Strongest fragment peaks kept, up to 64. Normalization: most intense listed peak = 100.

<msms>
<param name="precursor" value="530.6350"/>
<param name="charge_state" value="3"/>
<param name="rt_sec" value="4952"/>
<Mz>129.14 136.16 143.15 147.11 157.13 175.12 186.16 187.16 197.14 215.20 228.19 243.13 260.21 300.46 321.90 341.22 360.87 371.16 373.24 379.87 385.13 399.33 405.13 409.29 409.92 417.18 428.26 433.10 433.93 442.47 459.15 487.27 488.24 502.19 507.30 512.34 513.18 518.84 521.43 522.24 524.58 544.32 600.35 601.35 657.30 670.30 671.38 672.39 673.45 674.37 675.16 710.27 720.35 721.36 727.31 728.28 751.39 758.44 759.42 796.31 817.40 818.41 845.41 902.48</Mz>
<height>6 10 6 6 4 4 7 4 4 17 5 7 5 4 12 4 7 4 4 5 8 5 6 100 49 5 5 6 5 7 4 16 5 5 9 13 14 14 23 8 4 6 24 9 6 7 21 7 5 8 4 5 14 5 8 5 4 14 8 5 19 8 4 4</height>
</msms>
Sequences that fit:
1) ELK(+57.02)PYGSSAINILK - low
2) (+57.02)-ELKPYGSSAINILK - very low
Peak identities (first sequence): {"Imm-Y": 136.16, "y1": 147.11, "y2": 260.21, "y7^2": 379.87, "b3": 428.26, "y4": 487.27, "y4 iso1": 488.24, "b4-H2O": 507.30, "y5": 600.35, "y5 iso1": 601.35, "b5-H2O": 670.30, "y6": 671.38, "y6 iso1": 672.39, "y12^2": 674.37, "b6-H2O": 727.31, "y7": 758.44, "y7 iso1": 759.42, "y8": 845.41, "y9": 902.48}

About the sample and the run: Peptides were generated by digestion with trypsin. Fragmentation was carried out by HCD. Fragments were measured at unit resolution, so match them within 0.5 m/z.